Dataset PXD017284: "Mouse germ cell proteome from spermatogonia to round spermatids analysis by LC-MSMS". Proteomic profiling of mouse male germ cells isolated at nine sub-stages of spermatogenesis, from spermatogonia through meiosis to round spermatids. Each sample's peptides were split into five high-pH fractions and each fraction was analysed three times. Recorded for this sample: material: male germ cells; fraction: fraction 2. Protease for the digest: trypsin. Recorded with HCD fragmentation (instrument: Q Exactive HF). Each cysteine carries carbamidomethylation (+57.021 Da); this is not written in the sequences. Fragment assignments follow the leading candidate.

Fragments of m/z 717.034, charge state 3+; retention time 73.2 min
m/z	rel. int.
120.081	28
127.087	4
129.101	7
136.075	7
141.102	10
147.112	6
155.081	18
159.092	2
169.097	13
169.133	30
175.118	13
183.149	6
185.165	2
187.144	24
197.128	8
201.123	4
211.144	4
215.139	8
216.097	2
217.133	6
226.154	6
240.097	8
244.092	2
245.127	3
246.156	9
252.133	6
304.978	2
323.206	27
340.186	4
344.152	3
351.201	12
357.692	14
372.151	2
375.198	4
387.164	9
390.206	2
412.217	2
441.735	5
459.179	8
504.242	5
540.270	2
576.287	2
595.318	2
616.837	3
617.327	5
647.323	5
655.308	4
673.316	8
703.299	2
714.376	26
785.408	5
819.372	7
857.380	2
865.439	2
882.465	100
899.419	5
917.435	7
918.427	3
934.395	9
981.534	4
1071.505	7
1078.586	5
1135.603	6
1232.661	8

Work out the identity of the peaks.
y1	175.118
y2	246.156
y3	375.198
y4	504.242
y5	617.327
y6	714.376
y6²⁺	357.692
y7	785.408
y8	882.465
y8²⁺	441.735
y9	981.534
y10	1078.586
y11	1135.603
y12	1232.661
y12²⁺	616.837
b2	215.139
b7	673.316
b9	917.435
b11	1071.505
y8-NH3	865.439
b2-H2O	197.128
b5-H2O	412.217
b6-H2O	540.270
b7-H2O	655.308
b9-H2O	899.419
a2	187.144
internal PG-CO	127.087
internal PA-CO	141.102
internal PG	155.081
internal PA	169.097
internal PL-CO	183.149
internal LS	201.123
internal PL	211.144
internal SGA	216.097
internal PF-CO	217.133
internal QD	244.092
internal PF	245.127
internal PGP	252.133
internal PLE	340.186
internal PGPV	351.201
internal GAQD	372.151
internal PFPGPV	595.318
imm. F	120.081

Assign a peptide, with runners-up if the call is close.
TLSGAQDPFPGPVPAPLEEAR - 0.99

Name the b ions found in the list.
b2, b7, b9 and b11.

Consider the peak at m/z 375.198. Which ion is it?
Assignment for m/z 375.198: y3, i.e. the last 3 residues (EAR), charge 1+.

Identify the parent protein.
WD repeat-containing protein 46 (Wdr46, Q9Z0H1), residues 89 to 109.